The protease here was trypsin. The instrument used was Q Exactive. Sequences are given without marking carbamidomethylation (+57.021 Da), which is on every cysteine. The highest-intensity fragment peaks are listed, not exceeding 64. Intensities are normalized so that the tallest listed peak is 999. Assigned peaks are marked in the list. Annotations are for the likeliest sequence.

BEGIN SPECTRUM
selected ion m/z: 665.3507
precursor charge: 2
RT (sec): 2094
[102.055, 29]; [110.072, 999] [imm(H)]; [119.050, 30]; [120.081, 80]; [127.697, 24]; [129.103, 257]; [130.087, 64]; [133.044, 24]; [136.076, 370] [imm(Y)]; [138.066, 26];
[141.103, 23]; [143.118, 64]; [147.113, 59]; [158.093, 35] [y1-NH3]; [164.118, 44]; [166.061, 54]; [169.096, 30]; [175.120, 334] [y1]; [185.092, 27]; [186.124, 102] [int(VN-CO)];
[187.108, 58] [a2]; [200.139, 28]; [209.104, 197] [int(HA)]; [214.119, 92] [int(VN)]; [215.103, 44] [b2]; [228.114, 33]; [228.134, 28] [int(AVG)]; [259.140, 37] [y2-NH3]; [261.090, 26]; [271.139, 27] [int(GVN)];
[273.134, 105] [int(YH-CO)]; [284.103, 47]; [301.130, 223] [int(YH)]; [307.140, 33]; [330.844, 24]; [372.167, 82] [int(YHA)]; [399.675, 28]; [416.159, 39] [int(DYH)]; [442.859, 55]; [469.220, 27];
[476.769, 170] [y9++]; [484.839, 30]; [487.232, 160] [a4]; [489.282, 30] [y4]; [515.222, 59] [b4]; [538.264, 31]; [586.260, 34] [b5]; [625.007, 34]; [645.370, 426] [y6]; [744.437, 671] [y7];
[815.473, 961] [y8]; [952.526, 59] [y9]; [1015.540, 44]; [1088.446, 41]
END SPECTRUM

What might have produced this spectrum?
1) VDYHAVGVNVTR, secure

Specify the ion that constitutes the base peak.
Peak m/z 110.072 -> imm(H): the immonium ion of histidine.

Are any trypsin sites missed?
Zero missed sites.

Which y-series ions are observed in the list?
y1, y4, y6, y7, y8 and y9.